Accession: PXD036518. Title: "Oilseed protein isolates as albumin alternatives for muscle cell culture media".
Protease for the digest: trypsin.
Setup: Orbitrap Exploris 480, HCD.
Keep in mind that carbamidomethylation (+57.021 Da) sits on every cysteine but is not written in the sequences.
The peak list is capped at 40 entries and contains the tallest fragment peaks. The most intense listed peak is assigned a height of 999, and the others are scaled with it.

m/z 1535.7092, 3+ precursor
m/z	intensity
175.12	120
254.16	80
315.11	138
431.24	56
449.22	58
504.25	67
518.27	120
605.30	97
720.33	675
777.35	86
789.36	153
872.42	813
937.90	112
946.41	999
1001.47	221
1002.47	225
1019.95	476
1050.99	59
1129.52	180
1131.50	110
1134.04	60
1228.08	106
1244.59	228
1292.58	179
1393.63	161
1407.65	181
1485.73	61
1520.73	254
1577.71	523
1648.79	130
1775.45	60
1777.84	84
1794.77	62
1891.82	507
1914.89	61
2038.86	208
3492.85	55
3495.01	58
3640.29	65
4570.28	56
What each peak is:
946.41: y16 2+
872.42: y7
720.33: b6
1577.71: y13
1891.82: y16
1019.95: y17 2+
1520.73: b13
1244.59: b11
1002.47: b9
1001.47: y8
1407.65: b12
1129.52: y9
1292.58: y10
1393.63: y11
789.36: y13 2+
315.11: int(PGC)
1648.79: b14
518.27: y4
175.12: y1
937.90: y16-NH3 2+
1131.50: b10
605.30: b5
777.35: b7
254.16: b2
504.25: b4
1794.77: y15
1914.89: y33 2+
449.22: int(IFGM)
431.24: y3
Assignment: RPSYTN(deam)GPQEIYIQQGN(deam)GIFGMIFPGCPSTYQEPQESQQR (50%) or RPSYTN(deam)GPQEIYIQQ(deam)GNGIFGMIFPGCPSTYQEPQESQQR (30%) or RPSYTN(deam)GPQEIYIQQGNGIFGMIFPGCPSTYQEPQESQQR selected as M+1 (20%)
Taxon: Glycine max; Measured neutral mass: 4604.106 Da